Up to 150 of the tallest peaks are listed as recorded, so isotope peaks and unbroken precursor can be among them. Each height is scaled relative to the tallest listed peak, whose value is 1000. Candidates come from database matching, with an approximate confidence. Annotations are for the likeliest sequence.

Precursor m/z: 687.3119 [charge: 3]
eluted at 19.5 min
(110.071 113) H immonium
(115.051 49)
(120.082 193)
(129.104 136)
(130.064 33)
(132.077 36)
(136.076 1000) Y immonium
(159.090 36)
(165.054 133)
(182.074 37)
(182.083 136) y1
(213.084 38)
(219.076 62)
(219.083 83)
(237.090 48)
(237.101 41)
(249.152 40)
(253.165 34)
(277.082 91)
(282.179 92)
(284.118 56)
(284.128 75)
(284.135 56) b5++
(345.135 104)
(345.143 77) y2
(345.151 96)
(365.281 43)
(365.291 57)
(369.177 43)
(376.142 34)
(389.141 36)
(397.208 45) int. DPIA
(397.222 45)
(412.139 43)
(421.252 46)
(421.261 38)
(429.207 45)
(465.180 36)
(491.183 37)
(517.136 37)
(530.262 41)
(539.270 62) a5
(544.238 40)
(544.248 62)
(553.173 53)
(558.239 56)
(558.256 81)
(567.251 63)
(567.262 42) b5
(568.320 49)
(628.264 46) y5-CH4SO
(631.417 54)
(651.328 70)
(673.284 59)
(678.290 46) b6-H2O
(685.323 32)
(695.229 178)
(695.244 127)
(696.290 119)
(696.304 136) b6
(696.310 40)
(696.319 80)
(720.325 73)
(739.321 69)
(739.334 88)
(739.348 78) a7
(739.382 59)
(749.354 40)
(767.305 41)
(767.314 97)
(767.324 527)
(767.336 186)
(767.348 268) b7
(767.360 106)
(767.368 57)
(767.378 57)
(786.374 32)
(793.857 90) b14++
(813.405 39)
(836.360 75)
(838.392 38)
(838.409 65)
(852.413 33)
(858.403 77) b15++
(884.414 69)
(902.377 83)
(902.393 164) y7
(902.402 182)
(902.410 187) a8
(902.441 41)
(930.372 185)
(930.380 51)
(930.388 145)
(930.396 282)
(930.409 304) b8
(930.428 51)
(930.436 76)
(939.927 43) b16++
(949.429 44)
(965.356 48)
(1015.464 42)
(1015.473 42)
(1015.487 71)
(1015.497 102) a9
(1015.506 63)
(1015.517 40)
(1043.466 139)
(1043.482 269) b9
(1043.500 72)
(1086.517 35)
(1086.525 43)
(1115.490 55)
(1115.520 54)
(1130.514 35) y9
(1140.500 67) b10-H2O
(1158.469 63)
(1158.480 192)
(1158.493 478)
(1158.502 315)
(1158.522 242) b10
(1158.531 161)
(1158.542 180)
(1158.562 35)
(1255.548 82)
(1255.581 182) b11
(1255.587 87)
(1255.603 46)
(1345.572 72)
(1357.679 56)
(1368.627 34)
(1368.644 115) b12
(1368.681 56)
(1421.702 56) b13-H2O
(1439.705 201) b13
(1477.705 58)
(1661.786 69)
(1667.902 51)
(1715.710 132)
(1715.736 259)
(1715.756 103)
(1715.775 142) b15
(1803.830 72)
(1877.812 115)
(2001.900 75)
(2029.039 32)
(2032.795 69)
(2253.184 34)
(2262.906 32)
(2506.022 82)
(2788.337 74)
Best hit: RHGSEEAYIDPIAM(ox)EYY (very high, 99%)
PTMs: oxidation on M14; Chemical formula: C91H130N22O31S; Calculated mass: 2058.8993 Da; Intensity explained: 31%; Bond coverage: 12 of 16; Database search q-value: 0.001; Protein match: Linker for activation of T-cells family member 2 (LAT2, Q9GZY6); Position in protein: 103-119; Organism: Homo sapiens; Order taken from the database: R1-E5

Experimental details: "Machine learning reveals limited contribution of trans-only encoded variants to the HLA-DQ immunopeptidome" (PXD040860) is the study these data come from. The sample under study is from Homo sapiens. Which protease was used? None; the peptides were measured undigested. The experiment used TripleTOF 5600 as its mass spectrometer.